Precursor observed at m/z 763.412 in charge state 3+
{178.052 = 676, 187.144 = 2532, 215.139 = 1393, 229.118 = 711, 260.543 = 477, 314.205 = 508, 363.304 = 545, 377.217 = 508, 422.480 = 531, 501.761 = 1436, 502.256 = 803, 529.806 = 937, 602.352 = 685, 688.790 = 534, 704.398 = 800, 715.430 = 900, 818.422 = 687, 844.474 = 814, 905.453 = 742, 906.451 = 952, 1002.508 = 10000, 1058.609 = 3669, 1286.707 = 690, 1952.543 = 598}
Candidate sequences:
  TLTGKTITLEVEPSDTIENVK (fairly confident)
Mods: none | Chemical formula: C99H170N24O37 | Theoretical neutral mass: 2287.2159 Da | Bonds covered: 7 of 20
Assignments: a2 187.144, b2 215.139, internal EV 229.118, y9(2+) 501.761, b10(2+) 529.806, b6 602.352, b7 715.430, y7 818.422, y8 905.453, y9 1002.508, b10 1058.609, b12 1286.707

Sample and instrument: Sample details: organism: Chlorocebus sabaeus and SARS-CoV-2; strain: Vero E6 cells; virus isolate Italy-INMI1; material: cells; treatment: SARS-CoV-2 infection; dose: multiplicity of infection 0.01; time: 4 days post-infection. Enzymatic digestion was performed using trypsin. Recorded on Q Exactive HF.